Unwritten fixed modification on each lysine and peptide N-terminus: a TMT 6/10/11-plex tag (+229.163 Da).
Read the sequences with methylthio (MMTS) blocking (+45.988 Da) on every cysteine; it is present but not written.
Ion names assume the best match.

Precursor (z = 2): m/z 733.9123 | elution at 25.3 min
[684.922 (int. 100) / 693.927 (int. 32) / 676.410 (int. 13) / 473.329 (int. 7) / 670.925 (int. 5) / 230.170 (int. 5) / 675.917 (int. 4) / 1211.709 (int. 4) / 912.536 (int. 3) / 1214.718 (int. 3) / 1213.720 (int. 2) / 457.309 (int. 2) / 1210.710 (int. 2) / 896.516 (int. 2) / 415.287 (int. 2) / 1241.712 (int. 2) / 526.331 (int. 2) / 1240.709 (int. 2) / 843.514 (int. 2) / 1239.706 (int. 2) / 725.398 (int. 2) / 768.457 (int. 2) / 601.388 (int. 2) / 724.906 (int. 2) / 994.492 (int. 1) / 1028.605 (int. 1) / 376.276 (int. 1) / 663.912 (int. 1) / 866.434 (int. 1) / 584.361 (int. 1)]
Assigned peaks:
- y1, 376.276
- y2, 473.329
- y3, 601.388
- y5, 843.514
- b2, 457.309
- b5, 866.434
- b6, 994.492
- y3-NH3, 584.361
- y6-H3PO4, 912.536
- b3-H3PO4, 526.331
- b5-H3PO4, 768.457
- b6-H3PO4, 896.516
- p-H3PO4^2+, 684.922
- p-H2O^2+, 724.906
- p-NH3^2+, 725.398
- whole tag, 230.170
Sequence: ARS[+79.9663]LEQPK (0.99)
Chemical formula: C55[13C]8H110N15[15N]2O20P
Share of listed intensity explained: 64%
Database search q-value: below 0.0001
Protein match: Striated muscle-specific serine/threonine-protein kinase (Speg, Q62407)
Residues: 437-444
Organism: Mus musculus
Order not fixed by the main ion series: A1-R2, L4-E5

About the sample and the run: The material is from Mus musculus. Experimental condition: strain: C57BL/6J; material: quadriceps muscle; extract: TiO2 phosphopeptide enrichment (acetyl-lysine flow-through); sex: male; mixed groups: young, aged, aged + Corylin, pooled reference. Protease for the digest: trypsin. Mass spectrometer: Orbitrap Fusion Lumos.